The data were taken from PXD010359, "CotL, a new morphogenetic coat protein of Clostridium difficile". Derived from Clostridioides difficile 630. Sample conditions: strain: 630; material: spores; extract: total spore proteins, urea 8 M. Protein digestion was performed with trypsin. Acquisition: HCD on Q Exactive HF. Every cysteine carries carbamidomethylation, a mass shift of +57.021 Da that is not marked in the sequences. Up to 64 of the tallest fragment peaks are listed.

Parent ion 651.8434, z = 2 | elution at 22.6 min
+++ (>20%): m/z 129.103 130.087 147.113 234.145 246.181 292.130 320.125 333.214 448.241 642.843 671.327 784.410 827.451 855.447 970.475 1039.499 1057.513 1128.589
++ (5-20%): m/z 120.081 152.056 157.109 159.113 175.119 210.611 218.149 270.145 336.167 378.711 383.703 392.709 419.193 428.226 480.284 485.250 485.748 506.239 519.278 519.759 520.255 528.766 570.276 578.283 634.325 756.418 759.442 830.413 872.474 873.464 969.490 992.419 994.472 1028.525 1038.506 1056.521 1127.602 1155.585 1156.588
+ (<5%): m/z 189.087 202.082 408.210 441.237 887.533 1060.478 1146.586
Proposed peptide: RHFETIAN[Deamidated]SVK
Confidence: 98%
Chemical formula: C57H91N17O18; Intensity explained: 59%; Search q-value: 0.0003; Protein match: 4-hydroxy-tetrahydrodipicolinate synthase (dapA3, Q17ZX0); Protein positions: 118-128; Taxon: Clostridioides difficile; Observed mass: 1301.672 Da; Residues whose order the peaks leave open: H2-F3
Assignments: y1-H2O at 129.103, y1 at 147.113, y3 at 333.214, y1-NH3 at 130.087, b8 at 970.475, b7 at 855.447, b9 at 1057.513, y2 at 246.181, b9-H2O at 1039.499, b6 at 784.410, b5 at 671.327, parent-H2O^2 at 642.843, y4 at 448.241, a7 at 827.451, b7^2 at 428.226, b4 at 570.276, a6 at 756.418, b9-H2O^2 at 520.255, immonium F at 120.081, y5 at 519.278, b6^2 at 392.709, b5^2 at 336.167, b6-H2O^2 at 383.703, b3 at 441.237, y10 at 1146.586